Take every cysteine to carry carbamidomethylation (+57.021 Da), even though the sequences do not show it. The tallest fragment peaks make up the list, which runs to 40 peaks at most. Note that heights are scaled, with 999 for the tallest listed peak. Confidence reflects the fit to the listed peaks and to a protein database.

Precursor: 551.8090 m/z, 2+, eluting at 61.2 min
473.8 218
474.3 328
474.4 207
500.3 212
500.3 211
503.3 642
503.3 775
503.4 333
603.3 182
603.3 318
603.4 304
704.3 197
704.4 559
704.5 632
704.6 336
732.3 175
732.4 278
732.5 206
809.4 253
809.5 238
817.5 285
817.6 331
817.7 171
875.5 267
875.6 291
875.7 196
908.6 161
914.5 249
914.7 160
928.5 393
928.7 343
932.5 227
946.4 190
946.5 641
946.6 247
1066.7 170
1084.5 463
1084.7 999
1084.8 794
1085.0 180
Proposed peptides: {"GVELTESIVR": "good", "GVEITESIVR": "speculative"}
These differ only by I and L, which have the same mass.
Modified residues: none | Molecular formula: C47H83N13O17 | Calculated mass: 1101.6030 Da | Error: +0.4 ppm | Bonds covered: 6 of 9 | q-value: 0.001 | Stretches of unproven order: G1-V2, S7-V9
Matched peaks for the leading candidate:
473.8 218 y8^2
474.3 328 y4
474.4 207 unassigned
500.3 212 b5
500.3 211 unassigned
503.3 642 unassigned
503.3 775 unassigned
503.4 333 unassigned
603.3 182 unassigned
603.3 318 y5
603.4 304 unassigned
704.3 197 unassigned
704.4 559 unassigned
704.5 632 y6
704.6 336 unassigned
732.3 175 unassigned
732.4 278 unassigned
732.5 206 unassigned
809.4 253 unassigned
809.5 238 unassigned
817.5 285 unassigned
817.6 331 y7
817.7 171 unassigned
875.5 267 unassigned
875.6 291 unassigned
875.7 196 unassigned
908.6 161 unassigned
914.5 249 unassigned
914.7 160 unassigned
928.5 393 b9
928.7 343 unassigned
932.5 227 unassigned
946.4 190 unassigned
946.5 641 y8
946.6 247 unassigned
1066.7 170 unassigned
1084.5 463 unassigned
1084.7 999 unassigned
1084.8 794 unassigned
1085.0 180 unassigned

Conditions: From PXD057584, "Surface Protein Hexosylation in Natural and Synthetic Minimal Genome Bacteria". Species in the dataset: Mycoplasmoides genitalium G37 and Mycoplasma mycoides subsp. capri str. GM12. Digest: trypsin. Source instrument: LTQ Orbitrap Velos Pro. MS2 resolution: low (0.5 m/z tolerance).